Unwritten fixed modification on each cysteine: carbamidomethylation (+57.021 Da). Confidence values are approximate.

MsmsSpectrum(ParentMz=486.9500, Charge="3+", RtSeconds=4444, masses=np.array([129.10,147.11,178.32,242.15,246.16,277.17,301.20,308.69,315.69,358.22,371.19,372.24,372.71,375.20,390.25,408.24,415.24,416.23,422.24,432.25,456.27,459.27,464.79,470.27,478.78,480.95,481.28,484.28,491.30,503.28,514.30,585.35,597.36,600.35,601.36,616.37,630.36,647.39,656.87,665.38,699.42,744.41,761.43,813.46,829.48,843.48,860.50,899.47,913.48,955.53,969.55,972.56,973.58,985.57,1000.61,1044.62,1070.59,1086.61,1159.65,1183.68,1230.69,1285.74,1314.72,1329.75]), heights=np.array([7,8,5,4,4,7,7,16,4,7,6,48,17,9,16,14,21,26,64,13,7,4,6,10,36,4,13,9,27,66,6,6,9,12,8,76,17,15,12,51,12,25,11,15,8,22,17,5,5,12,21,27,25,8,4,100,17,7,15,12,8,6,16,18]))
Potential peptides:
- KMLTGVNVLADAVK, 99%
Chemical formula: C64H115N17O19S; Calculated monoisotopic mass: 1457.8276 Da; Precursor mass error: +0.4 ppm; Matched intensity: 81%; Bonds covered: 12 of 13; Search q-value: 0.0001
Annotation:
ion	m/z
y1-H2O	129.10
y1	147.11
c4(2+)	246.16
c2	277.17
z3	301.20
y6(2+)	308.69
b6(2+)	315.69
y7(2+)	358.22
b7(2+)	372.71
c3	390.25
y8(2+)	415.24
z4	416.23
b8(2+)	422.24
y4	432.25
b9-NH3(2+)	470.27
b9(2+)	478.78
precursor-H2O(3+)	480.95
precursor-NH3(3+)	481.28
y10-H2O(2+)	484.28
c4	491.30
y5	503.28
b10(2+)	514.30
z6	600.35
y6	616.37
b6	630.36
c6	647.39
b13(2+)	656.87
c13(2+)	665.38
z7	699.42
b7	744.41
c7	761.43
z8	813.46
y8	829.48
b8	843.48
c8	860.50
z10	969.55
y10	985.57
c10	1044.62
z11	1070.59
y11	1086.61
c11	1159.65
z12	1183.68
c12	1230.69
z13	1314.72
c13	1329.75
Probably co-isolated: GALELLEAR (2+), giving b3 242.15, b4 371.19, y3 375.20, b6 597.36, y5 601.36

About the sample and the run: Recorded for this sample: organism: Homo sapiens; method: Orbitrap Fusion Lumos, trypsin digest, EThcD. Peptides were generated by digestion with trypsin. Method used for fragmentation: EThcD.